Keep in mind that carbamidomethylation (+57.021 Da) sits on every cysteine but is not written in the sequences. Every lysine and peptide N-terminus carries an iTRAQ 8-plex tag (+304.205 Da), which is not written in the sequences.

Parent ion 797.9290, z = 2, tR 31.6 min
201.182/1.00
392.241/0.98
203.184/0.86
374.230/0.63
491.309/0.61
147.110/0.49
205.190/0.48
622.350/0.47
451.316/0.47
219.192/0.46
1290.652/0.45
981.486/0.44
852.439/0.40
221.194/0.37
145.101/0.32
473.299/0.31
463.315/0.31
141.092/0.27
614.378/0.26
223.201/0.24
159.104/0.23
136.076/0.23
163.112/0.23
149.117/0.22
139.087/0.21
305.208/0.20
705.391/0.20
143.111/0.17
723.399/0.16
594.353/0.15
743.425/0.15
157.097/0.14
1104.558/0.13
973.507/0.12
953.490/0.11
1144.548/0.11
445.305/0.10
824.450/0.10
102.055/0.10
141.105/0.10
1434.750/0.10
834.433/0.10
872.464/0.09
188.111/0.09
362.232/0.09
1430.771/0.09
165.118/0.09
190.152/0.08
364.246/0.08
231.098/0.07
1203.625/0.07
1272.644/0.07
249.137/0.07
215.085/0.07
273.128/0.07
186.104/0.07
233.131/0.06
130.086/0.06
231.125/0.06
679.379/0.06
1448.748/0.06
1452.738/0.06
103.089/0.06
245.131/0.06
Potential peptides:
1. SVMTEEYK (prob. 0.99)
Modified residues: only the fixed ones
Monoisotopic mass: 1593.8534 Da
Precursor mass error: -6.2 ppm
Matched intensity: 42%
Cleavages seen: 7 of 7
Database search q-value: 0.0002
Neutral mass: 1593.843 Da
Annotated peaks:
201.182/1.00 "?"
392.241/0.98 "b1"
203.184/0.86 "?"
374.230/0.63 "?"
491.309/0.61 "b2"
147.110/0.49 "?"
205.190/0.48 "?"
622.350/0.47 "b3"
451.316/0.47 "y1"
219.192/0.46 "?"
1290.652/0.45 "?"
981.486/0.44 "b6"
852.439/0.40 "b5"
221.194/0.37 "?"
145.101/0.32 "?"
473.299/0.31 "b2-H2O"
463.315/0.31 "a2"
141.092/0.27 "?"
614.378/0.26 "y2"
223.201/0.24 "?"
159.104/0.23 "?"
136.076/0.23 "Imm-Y"
163.112/0.23 "?"
149.117/0.22 "?"
139.087/0.21 "?"
305.208/0.20 "?"
705.391/0.20 "b4-H2O"
143.111/0.17 "?"
723.399/0.16 "b4"
594.353/0.15 "a3"
743.425/0.15 "y3"
157.097/0.14 "?"
1104.558/0.13 "y6"
973.507/0.12 "y5"
953.490/0.11 "a6"
1144.548/0.11 "b7"
445.305/0.10 "?"
824.450/0.10 "a5"
102.055/0.10 "Imm-E"
141.105/0.10 "?"
1434.750/0.10 "?"
834.433/0.10 "b5-H2O"
872.464/0.09 "y4"
188.111/0.09 "?"
362.232/0.09 "?"
1430.771/0.09 "?"
165.118/0.09 "?"
190.152/0.08 "?"
364.246/0.08 "a1"
231.098/0.07 "?"
1203.625/0.07 "y7"
1272.644/0.07 "?"
249.137/0.07 "?"
215.085/0.07 "?"
273.128/0.07 "?"
186.104/0.07 "?"
233.131/0.06 "?"
130.086/0.06 "?"
231.125/0.06 "?"
679.379/0.06 "?"
1448.748/0.06 "?"
1452.738/0.06 "?"
103.089/0.06 "?"
245.131/0.06 "?"

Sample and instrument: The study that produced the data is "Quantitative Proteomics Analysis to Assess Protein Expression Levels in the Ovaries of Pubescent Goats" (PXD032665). Organism(s): Capra hircus. The sample: strain: Anhui white goat; material: ovary; itraq mix: prepubertal and pubertal ovaries. Enzymatic digestion was performed using trypsin. The mass spectrometer was Q Exactive HF.